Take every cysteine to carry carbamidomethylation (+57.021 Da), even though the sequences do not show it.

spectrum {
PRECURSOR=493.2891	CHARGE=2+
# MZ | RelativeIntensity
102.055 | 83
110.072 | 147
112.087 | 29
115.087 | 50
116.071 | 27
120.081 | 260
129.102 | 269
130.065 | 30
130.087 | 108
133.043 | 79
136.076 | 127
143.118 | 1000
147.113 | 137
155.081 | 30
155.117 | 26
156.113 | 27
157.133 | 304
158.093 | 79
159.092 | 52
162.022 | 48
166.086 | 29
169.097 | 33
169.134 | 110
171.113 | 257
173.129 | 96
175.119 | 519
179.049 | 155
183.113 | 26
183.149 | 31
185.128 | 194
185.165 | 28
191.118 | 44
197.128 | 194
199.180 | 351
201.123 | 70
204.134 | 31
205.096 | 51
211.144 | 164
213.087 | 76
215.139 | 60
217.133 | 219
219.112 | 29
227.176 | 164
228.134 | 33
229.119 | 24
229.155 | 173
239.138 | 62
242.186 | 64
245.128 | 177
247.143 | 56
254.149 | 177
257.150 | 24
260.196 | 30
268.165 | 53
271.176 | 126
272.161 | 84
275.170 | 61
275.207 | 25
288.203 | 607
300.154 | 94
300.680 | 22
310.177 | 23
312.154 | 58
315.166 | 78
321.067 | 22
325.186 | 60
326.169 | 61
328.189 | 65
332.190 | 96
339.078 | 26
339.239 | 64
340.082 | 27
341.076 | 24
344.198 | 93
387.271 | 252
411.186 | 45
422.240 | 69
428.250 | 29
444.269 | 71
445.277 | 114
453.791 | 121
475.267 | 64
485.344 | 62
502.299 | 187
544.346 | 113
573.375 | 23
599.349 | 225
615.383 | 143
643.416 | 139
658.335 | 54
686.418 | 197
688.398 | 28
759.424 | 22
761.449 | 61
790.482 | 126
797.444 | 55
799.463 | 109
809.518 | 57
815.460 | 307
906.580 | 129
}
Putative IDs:
* GIEALDVIR, 99%
Modified residues: none; Formula: C43H76N12O14; Precursor mass error: +3.3 ppm; Explained intensity: 36%; Bonds covered: 7 of 8; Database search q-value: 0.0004; Taxon: Neurospora crassa; Precursor neutral mass: 984.564 Da; Residues whose order the peaks leave open: G1-I2
Identified fragments:
| m/z | ion |
|---|---|
| 175.119 | y1 |
| 288.203 | y2 |
| 387.271 | y3 |
| 502.299 | y4 |
| 615.383 | y5 |
| 686.418 | y6 |
| 815.460 | y7 |
| 171.113 | b2 |
| 300.154 | b3 |
| 158.093 | y1-NH3 |
| 271.176 | y2-NH3 |
| 797.444 | y7-H2O |
| 143.118 | a2 |
| 272.161 | a3 |
| 328.189 | int. LDV |
| 102.055 | immonium E |
| 112.087 | immonium R-NH3 |

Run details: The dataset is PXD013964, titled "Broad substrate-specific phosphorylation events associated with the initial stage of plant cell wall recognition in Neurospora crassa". Species of origin: Neurospora crassa. The sample: strain: FGSC 2489; genotype: wild type; medium: Vogel's salts, pre-grown on 2% sucrose; treatment: glucomannodextrins; dose: 2 mM; time: 2 minute. Cleavage enzyme: trypsin. Which instrument? Q Exactive.